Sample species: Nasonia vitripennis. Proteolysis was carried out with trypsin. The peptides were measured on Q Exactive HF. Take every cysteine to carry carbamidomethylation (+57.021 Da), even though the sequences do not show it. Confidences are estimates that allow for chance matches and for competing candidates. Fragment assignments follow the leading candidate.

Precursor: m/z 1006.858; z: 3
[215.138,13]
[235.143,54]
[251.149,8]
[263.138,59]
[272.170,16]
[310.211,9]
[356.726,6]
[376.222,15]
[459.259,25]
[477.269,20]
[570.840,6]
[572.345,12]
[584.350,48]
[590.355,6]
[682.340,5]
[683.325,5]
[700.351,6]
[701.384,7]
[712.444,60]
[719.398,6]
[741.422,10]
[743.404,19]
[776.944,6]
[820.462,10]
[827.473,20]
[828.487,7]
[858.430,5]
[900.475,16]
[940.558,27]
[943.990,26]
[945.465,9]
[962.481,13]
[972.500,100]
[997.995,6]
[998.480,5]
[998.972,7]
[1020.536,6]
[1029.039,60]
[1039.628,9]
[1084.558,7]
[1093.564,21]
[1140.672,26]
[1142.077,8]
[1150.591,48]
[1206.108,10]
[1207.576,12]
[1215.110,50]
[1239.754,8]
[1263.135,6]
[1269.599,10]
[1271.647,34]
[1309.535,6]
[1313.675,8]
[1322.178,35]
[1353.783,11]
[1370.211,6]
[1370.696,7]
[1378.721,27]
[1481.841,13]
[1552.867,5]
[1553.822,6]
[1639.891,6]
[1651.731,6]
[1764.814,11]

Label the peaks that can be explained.
y2+ +PR 272.170, y5+ +PSK 584.350, y6+ +K 712.444, y6++ 356.726, y7+ +D 827.473, y8+ +I 940.558, y9+ +V 1039.628, y10+ +T 1140.672, y10++ 570.840, y11+ +V 1239.754, y12+ +N 1353.783, y14+ +GA 1481.841, y14++ 741.422, y15+ +A 1552.867, y15++ 776.944, y16++ +S 820.462, y17++ +C 900.475, y18++ +S 943.990, y19++ +G 972.500, y20++ +L 1029.039, y21++ +E 1093.564, y22++ +N 1150.591, y23++ +E 1215.110, y24++ +L 1271.647, y25++ +T 1322.178, y26++ +L 1378.721, b2+ +YV 263.138, b3+ +L 376.222, b4+ +T 477.269, b5+ +L 590.355, b6+ +E 719.398, b8+ +NE 962.481, y20-NH3++ 1020.536, y21-H2O++ 1084.558, y22-NH3++ 1142.077, y23-H2O++ 1206.108, y24-NH3++ 1263.135, y26-NH3++ 1370.211, b4-H2O+ 459.259, b5-H2O+ 572.345, b6-H2O+ 701.384, b8-NH3+ 945.465, a2+ 235.143, internal-LT 215.138

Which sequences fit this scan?
YVLTLENELGSCSAGANVTVIDKPSKPR - high

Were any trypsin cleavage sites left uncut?
No missed sites.